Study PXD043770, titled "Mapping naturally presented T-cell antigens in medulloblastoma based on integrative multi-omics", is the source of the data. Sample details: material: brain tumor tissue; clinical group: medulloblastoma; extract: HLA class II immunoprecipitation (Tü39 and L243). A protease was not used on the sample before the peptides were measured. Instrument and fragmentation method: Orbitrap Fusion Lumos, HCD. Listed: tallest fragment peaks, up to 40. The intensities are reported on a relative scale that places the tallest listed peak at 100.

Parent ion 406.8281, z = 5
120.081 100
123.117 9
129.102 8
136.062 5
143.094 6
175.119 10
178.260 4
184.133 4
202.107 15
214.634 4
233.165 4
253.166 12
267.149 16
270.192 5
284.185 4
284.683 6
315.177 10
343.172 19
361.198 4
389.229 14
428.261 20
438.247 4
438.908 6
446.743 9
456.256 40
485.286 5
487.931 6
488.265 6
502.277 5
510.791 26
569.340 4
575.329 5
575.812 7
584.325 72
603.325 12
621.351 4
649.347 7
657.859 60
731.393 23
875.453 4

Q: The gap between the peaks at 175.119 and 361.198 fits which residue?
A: Observed 186.079, residue mass 186.079, matched to tryptophan (W).

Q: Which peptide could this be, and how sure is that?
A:
  IRGEIFFFKDRFIWR (confidence 99%)

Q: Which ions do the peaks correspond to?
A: 120.081 -> imm(F); 175.119 -> y1; 253.166 -> b2-NH3; 270.192 -> b2; 343.172 -> int(RGE); 361.198 -> y2; 389.229 -> y5²⁺; 428.261 -> a4; 438.247 -> b4-H2O; 438.908 -> y9³⁺; 446.743 -> y6²⁺; 456.256 -> b4; 487.931 -> y10³⁺; 488.265 -> y10³⁺+i; 502.277 -> y7-NH3²⁺; 510.791 -> y7²⁺; 569.340 -> b5; 575.812 -> y8-NH3²⁺; 584.325 -> y8²⁺; 621.351 -> y4; 649.347 -> y9-NH3²⁺; 657.859 -> y9²⁺; 731.393 -> y10²⁺; 875.453 -> y6-NH3

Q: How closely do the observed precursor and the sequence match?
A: Calc. m/z 406.8283, error -0.4 ppm.